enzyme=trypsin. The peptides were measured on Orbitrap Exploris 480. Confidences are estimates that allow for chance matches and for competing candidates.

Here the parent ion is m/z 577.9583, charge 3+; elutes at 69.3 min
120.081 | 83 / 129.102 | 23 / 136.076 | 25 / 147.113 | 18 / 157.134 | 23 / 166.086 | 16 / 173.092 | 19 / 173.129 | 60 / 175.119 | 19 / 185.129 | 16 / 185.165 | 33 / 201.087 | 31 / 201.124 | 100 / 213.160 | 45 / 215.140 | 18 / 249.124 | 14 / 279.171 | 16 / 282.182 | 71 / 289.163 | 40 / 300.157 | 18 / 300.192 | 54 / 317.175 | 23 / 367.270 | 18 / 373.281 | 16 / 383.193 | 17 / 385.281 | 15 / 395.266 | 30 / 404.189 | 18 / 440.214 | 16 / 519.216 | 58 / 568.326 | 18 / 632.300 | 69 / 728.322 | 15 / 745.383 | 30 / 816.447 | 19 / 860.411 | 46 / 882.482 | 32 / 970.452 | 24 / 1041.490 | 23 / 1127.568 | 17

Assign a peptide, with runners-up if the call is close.
AEVFTGPGLDLLDDNR - secure

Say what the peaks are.
- 120.081: Imm-F
- 173.092: a2
- 175.119: y1
- 201.087: b2
- 289.163: y2
- 300.157: b3
- 383.193: internal-PGLD
- 404.189: y3
- 519.216: y4
- 632.300: y5
- 745.383: y6
- 860.411: y7
- 1127.568: y10

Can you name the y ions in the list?
y1, y2, y3, y4, y5, y6, y7 and y10.

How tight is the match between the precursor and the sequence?
Error +3.2 ppm vs. calculated m/z 577.9565.

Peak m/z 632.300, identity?
m/z 632.300 is labelled y5, which refers to the last 5 residues (LDDNR), charge 1+.

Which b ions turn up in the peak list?
b2 and b3.